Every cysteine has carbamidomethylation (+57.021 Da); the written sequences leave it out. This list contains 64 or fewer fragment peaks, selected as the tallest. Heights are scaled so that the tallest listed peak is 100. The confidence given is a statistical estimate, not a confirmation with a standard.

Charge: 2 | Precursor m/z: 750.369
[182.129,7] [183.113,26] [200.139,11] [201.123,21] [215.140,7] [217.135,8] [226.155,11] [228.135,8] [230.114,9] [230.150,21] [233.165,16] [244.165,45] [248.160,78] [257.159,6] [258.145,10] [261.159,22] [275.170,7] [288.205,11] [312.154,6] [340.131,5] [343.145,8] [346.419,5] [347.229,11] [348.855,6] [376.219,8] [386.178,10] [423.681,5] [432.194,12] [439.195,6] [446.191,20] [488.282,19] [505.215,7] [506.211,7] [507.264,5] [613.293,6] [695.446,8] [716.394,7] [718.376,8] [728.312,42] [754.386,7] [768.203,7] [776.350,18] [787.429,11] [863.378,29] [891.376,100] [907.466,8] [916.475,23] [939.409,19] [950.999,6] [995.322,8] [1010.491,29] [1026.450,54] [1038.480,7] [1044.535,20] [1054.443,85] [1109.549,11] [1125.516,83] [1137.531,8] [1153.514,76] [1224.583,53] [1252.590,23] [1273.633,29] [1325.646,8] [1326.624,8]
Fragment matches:
* 248.160 = y2 +TK
* 347.229 = y3 +V
* 386.178 = b3 +DNR
* 728.312 = b6 +PMN
* 891.376 = b7 +Y
* 446.191 = b7^2+
* 1054.443 = b8 +Y
* 1153.514 = b9 +V
* 1252.590 = b10 +V
* 230.150 = y2-H2O
* 863.378 = a7
* 1026.450 = a8
* 1125.516 = a9
* 1224.583 = a10
* 343.145 = int(PMN)
Candidate: DNRPMNYYVVTK - 0.99
Calculated monoisotopic mass: 1498.7238 Da
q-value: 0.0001
Protein's organism: Leishmania mexicana
Observed mass: 1498.723 Da
Stretches of unproven order: D1-R3, P4-N6, T11-K12
Probable second peptide in the scan: QVTQQEAEVAELR (2+, m/z 750.89): b2 228.135, y2 288.205, y4 488.282, y6 716.394, y7 787.429, y8 916.475, y9 1044.535, y11 1273.633

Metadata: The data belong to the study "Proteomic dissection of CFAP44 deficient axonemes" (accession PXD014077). The biological source of the sample is Leishmania mexicana MHOM/GT/2001/U1103. Conditions of this sample: strain: MHOM/GT/2001/U1103 Cas9 T7; material: flagellar skeletons (axonemes) of promastigotes; genotype: parental (Cas9 T7); extract: detergent- and salt-insoluble flagellar skeleton fraction. Protein cleavage by trypsin. Run on Q Exactive, fragmented with HCD.